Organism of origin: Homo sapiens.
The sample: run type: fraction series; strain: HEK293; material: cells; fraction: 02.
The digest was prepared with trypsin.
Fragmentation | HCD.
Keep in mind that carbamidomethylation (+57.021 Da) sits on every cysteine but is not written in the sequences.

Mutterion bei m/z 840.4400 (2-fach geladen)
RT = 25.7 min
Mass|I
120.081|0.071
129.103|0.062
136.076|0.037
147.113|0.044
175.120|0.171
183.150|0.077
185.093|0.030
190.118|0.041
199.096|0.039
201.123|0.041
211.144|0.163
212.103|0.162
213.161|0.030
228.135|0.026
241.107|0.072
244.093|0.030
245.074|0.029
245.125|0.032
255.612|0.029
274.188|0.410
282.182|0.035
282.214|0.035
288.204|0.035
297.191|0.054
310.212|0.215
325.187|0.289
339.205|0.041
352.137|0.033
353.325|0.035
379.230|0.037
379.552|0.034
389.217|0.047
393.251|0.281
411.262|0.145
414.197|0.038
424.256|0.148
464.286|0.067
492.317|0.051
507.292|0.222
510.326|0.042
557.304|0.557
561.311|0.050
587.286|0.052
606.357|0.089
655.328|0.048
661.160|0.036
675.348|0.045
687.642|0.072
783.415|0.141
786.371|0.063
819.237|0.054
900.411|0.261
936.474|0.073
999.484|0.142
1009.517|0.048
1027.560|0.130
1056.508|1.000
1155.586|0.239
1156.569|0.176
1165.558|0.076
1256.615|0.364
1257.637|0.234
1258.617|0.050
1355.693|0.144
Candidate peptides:
1. (carb)-APIVTVGVNNDPADVR (99%)
Modifications: carbamylation on the N-terminus; Mass error: +1.0 ppm; Intensity explained: 68%; Cleavages seen: 13 of 15; Protein match: Condensin complex subunit 3 (NCAPG, Q9BPX3); Neutral mass: 1678.865 Da; Order not shown by the fragments: N10-D11, P12-A13
Assigned peaks: 175.12 y1 | 183.15 PI-CO internal | 201.12 VT internal | 211.14 PI internal | 212.10 b2 | 213.16 IV internal | 274.19 y2 | 297.19 a3 | 310.21 PIV internal | 325.19 b3 | 389.22 y3 | 411.26 PIVT internal | 424.26 b4 | 507.29 b5-H2O | 510.33 PIVTV internal | 557.30 y5 | 606.36 b6-H2O | 783.42 y15^2+ | 786.37 y7 | 900.41 y8 | 999.48 y9 | 1056.51 y10 | 1155.59 y11 | 1256.62 y12 | 1355.69 y13